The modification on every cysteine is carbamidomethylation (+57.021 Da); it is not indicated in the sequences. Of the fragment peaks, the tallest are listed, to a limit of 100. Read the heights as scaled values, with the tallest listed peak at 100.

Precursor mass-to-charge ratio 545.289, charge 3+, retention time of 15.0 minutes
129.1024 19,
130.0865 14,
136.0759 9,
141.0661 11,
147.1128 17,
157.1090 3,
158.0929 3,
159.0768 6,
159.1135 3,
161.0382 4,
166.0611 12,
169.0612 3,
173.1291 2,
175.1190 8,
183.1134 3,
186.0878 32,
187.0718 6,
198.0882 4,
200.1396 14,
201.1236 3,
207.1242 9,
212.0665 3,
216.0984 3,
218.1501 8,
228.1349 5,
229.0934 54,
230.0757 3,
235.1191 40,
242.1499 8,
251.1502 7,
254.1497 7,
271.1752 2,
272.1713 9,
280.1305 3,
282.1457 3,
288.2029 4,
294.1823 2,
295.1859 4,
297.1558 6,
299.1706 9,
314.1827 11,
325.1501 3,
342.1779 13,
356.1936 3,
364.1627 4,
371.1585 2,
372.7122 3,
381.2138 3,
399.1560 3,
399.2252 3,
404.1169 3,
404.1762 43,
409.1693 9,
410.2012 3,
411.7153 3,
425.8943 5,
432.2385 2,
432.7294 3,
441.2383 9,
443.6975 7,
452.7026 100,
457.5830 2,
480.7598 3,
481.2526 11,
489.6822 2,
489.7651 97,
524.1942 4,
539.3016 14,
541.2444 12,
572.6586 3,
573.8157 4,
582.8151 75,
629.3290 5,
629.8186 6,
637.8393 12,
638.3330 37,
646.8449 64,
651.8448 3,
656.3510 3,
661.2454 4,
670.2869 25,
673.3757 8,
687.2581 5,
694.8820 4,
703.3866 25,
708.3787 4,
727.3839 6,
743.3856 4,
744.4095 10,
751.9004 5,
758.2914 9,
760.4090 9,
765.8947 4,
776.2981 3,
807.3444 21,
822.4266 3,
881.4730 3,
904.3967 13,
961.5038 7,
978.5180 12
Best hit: [+43.0058]-ANLQSVPHASASRPR, 0.75
Identified fragments: int AS-18 (141.07), y1-18 (157.11), y1-17 (158.09), int AS (159.08), y1 (175.12), int QS-18 (198.09), int NL-28 (200.14), int PH-28 (207.12), b2-17 (212.07), int QS (216.10), int NL (228.13), b2 (229.09), int PH (235.12), int LQ (242.15), y2 (272.17), a3 (314.18), b3-17 (325.15), b3 (342.18), int NLQ (356.19), y7(2+) (372.71), y8-18(2+) (432.24), y8-17(2+) (432.73), y8(2+) (441.24), y9-18(2+) (480.76), b9(2+) (481.25), y9(2+) (489.77), y10(2+) (539.30), y11-18(2+) (573.82), y11(2+) (582.82), y12-18(2+) (637.84), b6-18 (638.33), y12(2+) (646.84), y6-17 (656.35), y6 (673.38), y13-17(2+) (694.88), y13(2+) (703.39), y7-17 (727.38), y7 (744.41), y14-17(2+) (751.90), y14(2+) (760.41), y8 (881.47), y9 (978.52)

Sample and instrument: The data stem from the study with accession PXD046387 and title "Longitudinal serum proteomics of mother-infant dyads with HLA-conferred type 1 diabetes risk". Organism: Homo sapiens. Sample conditions: material: serum; clinical group: HLA-conferred type 1 diabetes risk; time: time of delivery. Protease: trypsin. Spectra were acquired by HCD fragmentation; the instrument was Q Exactive HF.